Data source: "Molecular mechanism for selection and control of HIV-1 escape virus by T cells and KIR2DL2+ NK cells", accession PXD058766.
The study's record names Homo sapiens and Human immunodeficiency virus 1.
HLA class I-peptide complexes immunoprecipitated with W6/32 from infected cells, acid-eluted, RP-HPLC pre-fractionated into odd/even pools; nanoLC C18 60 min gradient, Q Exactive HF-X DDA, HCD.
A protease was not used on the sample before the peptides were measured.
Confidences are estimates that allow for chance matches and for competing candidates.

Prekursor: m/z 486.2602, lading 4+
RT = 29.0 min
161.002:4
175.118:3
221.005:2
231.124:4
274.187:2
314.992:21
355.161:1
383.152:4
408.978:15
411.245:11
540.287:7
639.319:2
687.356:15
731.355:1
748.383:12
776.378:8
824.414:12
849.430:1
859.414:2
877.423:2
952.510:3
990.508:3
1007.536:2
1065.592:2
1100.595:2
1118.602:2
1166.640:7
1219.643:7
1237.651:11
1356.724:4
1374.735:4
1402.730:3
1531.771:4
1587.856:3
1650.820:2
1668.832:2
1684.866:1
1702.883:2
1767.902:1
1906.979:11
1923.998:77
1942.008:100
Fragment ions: 175.118 y1 | 274.187 y2 | 411.245 y3 | 540.287 y4 | 687.356 y5 | 824.414 y6 | 952.510 y7 | 1065.592 y8 | 1166.640 y9 | 1587.856 y12 | 1702.883 y13 | 355.161 b3 | 639.319 b5 | 776.378 b6 | 877.423 b7 | 990.508 b8 | 1118.602 b9 | 1402.730 b11 | 1531.771 b12 | 1668.832 b13 | 1767.902 b14 | 1684.866 y13-H2O | 859.414 b7-H2O | 1100.595 b9-H2O | 1237.651 b10-H2O | 1650.820 b13-H2O | 748.383 a6 | 849.430 a7 | 1374.735 a11 | 1942.008 prec
Best match: (pyro)-QKDRQHTLKHFEHVR
Reliability: confident, 99%
Not ruled out: none found
Formula: C85H132N30O23
Bond coverage: 12 of 14
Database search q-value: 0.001
Protein: Amyloid-beta precursor protein (APP, P05067)
Species: Homo sapiens
Observed mass: 1941.012 Da
Residues the ladder does not order: Q1-K2, R4-Q5